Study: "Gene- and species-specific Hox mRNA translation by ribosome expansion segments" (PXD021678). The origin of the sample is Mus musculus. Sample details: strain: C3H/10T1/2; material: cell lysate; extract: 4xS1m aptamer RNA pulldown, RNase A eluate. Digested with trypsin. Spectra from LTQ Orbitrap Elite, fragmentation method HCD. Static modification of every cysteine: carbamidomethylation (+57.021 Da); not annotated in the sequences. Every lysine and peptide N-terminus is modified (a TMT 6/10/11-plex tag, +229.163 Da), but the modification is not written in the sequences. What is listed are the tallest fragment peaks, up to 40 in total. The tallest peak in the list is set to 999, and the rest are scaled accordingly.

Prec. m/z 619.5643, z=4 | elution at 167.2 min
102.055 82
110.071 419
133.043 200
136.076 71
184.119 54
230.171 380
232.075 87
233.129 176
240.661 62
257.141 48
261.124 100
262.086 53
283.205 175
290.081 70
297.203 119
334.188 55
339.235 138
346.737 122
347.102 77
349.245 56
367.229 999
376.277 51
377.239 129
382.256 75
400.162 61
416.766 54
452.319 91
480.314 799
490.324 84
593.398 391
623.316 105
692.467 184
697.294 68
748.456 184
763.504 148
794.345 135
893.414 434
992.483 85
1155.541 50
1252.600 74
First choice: HIIVACEGNPYVPVHFDASV with a sodium ion in place of a proton (+21.982 Da); the site is not settled - high
Protein match: Ribonuclease pancreatic (RNASE1, P61823); Neutral mass: 2474.228 Da
What each peak is: 697.294: y6; 893.414: y8; 992.483: y9; 1155.541: y10; 1252.600: y11; 367.229: b1; 184.119: b1^2; 480.314: b2; 240.661: b2^2; 593.398: b3; 297.203: b3^2; 692.467: b4; 346.737: b4^2; 763.504: b5; 382.256: b5^2; 339.235: a1; 452.319: a2; 232.075: AC internal; 233.129: PY-28 internal; 261.124: PY internal; 262.086: CE-28 internal; 290.081: CE internal; 334.188: PVH internal; 347.102: CEG internal; 102.055: Imm-E; 110.071: Imm-H; 133.043: Imm-C(cam); 136.076: Imm-Y; 230.171: tag ion